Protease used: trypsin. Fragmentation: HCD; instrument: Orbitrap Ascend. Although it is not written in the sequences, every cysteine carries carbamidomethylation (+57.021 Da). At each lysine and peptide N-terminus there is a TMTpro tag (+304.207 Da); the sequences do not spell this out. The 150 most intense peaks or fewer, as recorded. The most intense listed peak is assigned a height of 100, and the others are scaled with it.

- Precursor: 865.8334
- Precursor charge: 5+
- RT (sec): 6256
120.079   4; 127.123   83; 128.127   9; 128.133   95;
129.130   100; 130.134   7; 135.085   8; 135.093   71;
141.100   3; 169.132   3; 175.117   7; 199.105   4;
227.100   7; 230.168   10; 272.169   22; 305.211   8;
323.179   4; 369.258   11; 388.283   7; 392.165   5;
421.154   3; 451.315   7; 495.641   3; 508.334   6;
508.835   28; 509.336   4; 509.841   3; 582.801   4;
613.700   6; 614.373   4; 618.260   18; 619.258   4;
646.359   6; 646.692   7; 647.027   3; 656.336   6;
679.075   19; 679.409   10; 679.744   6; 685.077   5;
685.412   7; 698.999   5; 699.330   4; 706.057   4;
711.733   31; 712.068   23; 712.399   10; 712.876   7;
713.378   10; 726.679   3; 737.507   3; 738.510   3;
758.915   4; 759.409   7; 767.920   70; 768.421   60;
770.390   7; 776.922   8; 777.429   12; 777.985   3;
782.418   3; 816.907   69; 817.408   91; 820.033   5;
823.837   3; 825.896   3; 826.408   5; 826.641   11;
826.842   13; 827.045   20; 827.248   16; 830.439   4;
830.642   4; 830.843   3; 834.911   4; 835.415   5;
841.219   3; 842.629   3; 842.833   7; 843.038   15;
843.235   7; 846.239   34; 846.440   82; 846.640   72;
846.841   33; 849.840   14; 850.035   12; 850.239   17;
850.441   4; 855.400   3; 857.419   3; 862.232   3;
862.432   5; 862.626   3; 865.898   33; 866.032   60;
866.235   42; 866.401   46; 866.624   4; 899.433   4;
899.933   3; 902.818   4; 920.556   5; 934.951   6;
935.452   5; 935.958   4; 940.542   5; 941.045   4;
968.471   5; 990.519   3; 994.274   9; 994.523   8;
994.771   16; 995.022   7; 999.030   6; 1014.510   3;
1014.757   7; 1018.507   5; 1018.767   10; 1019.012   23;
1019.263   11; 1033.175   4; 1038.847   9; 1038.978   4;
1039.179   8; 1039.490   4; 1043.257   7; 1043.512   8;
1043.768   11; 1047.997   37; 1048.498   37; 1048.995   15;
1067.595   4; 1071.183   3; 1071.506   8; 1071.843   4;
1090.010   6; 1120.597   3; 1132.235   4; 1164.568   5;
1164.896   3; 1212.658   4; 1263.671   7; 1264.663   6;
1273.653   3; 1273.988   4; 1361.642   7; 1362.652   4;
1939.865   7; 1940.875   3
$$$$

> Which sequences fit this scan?
1. KPLS[Phospho]PVRDNIQLT[Phospho]PEAEEDIFNKPECGR [firm]

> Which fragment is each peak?
129.130 is tag reporter; 128.133 is tag reporter; 127.123 is tag reporter; 846.440 is precursor-H3PO4^5 13C; 846.640 is precursor-H3PO4^5 13C2; 1047.997 is y15^2; 1048.498 is y15^2 13C; 846.239 is precursor-H3PO4^5; 846.841 is precursor-H3PO4^5 13C3; 508.835 is b4-H3PO4^2; 618.260 is y5; 1048.995 is y15^2 13C2; 369.258 is b1^2; 713.378 is y9^2 13C; 128.127 is tag reporter; 305.211 is whole tag; 646.692 is b11^3 13C; 130.134 is tag reporter; 712.876 is y9^2; 770.390 is y10^2; 175.117 is y1; 646.359 is b11^3; 934.951 is y13^2; 656.336 is y8^2; 862.432 is precursor-NH3^5; 698.999 is y15^3; 835.415 is y11^2 13C; 392.165 is y3; 935.452 is y13^2 13C; 899.433 is y12^2; 699.330 is y15^3 13C; 935.958 is y13^2 13C2; 509.336 is b4-H3PO4^2 13C; 582.801 is y7^2; 619.258 is y5 13C; 120.079 is immonium F; 834.911 is y11^2; 737.507 is b1; 1071.183 is y24^3; 862.626 is precursor-NH3^5 13C; 509.841 is b4-H3PO4^2 13C2; 899.933 is y12^2 13C; 738.510 is b1 13C; 862.232 is precursor-H2O^5; 647.027 is b11^3 13C2

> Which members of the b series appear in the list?
b1 and b11.

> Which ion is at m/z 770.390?
The identity of the m/z 770.390 peak is y10^2: the last 10 residues (DIFNKPECGR), charge 2+.

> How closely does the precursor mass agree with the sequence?
By calculation the m/z is 865.8430, which means an error of -11.1 ppm.

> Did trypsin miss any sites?
Yes, 1: after R7.